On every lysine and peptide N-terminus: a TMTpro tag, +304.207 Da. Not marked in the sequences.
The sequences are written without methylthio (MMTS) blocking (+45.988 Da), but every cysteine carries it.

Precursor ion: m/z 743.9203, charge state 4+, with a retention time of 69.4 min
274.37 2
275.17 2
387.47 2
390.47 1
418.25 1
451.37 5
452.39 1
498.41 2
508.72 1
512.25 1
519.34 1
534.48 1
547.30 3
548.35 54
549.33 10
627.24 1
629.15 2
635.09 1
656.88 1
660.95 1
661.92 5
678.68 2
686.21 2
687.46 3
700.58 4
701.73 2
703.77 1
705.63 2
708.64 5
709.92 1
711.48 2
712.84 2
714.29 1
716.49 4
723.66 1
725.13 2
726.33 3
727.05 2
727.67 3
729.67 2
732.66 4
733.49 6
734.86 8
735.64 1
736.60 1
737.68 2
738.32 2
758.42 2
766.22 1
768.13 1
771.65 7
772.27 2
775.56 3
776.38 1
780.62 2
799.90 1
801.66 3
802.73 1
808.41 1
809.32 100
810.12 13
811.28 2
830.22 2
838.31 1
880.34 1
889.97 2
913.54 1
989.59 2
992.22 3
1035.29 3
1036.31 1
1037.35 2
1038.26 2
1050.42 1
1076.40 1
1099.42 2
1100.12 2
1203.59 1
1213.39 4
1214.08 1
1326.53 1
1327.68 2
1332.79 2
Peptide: FSM[Oxidation]PSLKGEGPEVDVNLPK
Certainty: 0.99
Chemical formula: C115[13C]21H221N25[15N]6O39S; Precursor error: +0.4 ppm; Explained intensity: 54%; Bond coverage: 5 of 18; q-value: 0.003; Organism: Homo sapiens; Observed mass: 2971.652 Da
Peak annotations:
y1	451.37
y2	548.35
y4	775.56
b7^2	708.64
b9^2	801.66
b17^2	1213.39
b17^3	809.32
y2 M+1	549.33
y4 M+1	776.38

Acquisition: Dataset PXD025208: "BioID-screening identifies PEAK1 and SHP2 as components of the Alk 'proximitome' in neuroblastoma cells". The analysed material came from Homo sapiens. Experimental condition: strain: neuroblastoma cell line expressing inducible ALK-BirA*; material: cells; extract: streptavidin pull-down of biotinylated proteins. Protein digestion was performed with trypsin. Measured on Orbitrap Fusion Lumos (CID). Low-resolution MS/MS; allow 0.5 m/z on fragment masses.